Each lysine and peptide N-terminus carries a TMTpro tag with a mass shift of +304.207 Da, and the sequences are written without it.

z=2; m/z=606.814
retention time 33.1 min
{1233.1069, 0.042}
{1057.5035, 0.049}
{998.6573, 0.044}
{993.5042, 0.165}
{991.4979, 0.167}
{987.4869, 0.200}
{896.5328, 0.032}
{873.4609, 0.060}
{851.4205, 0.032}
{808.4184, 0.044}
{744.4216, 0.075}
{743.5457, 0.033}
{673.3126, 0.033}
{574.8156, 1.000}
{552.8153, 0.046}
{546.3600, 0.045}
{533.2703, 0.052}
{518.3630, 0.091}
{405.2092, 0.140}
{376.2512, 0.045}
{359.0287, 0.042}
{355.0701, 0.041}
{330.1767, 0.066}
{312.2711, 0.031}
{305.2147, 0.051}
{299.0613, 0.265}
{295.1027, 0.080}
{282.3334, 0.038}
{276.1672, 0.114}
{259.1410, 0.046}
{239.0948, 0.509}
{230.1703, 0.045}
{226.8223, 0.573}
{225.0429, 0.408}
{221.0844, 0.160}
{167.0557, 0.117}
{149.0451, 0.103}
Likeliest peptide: AGIM[Oxidation]DETR [0.90]
Mods: oxidation on M4
Formula: C43[13C]7H86N12[15N]2O18S
Bonds covered: 4 of 7
Annotated peaks:
- y2, 276.1672
- y3, 405.2092
- b1, 376.2512
- b3, 546.3600
- b5, 808.4184
- y2-NH3, 259.1410
- b5-CH4SO, 744.4216
- b6-CH4SO, 873.4609
- a3, 518.3630
- p-CH4SO²⁺, 574.8156
- whole tag, 305.2147

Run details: Species sampled: Bdellovibrio bacteriovorus HD100. Recorded for this sample: strain: HD100 and K-12 MG1655; material: cell pellet; genotype: wild type; medium: Ca/HEPES buffer. Digestion of the proteins employed trypsin. Instrument of acquisition: Orbitrap Fusion Lumos.